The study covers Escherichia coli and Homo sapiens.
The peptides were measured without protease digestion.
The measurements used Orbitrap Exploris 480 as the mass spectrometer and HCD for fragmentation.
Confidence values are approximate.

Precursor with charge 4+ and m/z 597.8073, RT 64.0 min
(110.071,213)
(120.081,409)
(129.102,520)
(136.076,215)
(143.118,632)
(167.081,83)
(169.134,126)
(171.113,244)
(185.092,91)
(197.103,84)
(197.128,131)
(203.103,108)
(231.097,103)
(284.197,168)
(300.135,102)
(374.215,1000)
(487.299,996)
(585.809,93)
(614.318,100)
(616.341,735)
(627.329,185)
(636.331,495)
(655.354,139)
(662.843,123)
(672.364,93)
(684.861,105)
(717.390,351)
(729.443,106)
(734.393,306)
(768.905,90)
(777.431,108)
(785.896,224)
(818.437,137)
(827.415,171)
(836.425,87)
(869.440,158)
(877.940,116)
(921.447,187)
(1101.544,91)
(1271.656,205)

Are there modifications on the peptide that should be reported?
No reportable modification.

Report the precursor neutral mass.
It comes to 2387.200 Da, via (m/z − 1.00728) × 4.

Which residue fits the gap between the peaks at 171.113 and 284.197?
Delta = 113.084; match: leucine or isoleucine (L/I) (residue mass 113.084).

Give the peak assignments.
- 374.215: y4
- 487.299: y5 +L
- 616.341: y6 +E
- 717.390: y7 +T
- 818.437: y8 +T
- 921.447: y9 +C
- 171.113: b2 +GI
- 284.197: b3 +L
- 655.354: b6 +FSH
- 585.809: b10++
- 1271.656: b11 +T
- 636.331: b11++
- 684.861: b12++ +P
- 734.393: b13++ +V
- 785.896: b14++ +C
- 836.425: b15++ +T
- 627.329: b11-H2O++
- 827.415: b15-H2O++
- 877.940: b16-H2O++
- 143.118: a2
- 169.134: internal PV-CO
- 185.092: internal TT-H2O
- 197.128: internal PV
- 203.103: internal TT
- 231.097: internal TE
- 110.071: H immonium
- 120.081: F immonium

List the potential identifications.
GILFSHPRDFTPVCTTELGRAA [very high]

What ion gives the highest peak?
m/z 374.215 is due to y4, that is, the last 4 residues (GRAA), charge 1+.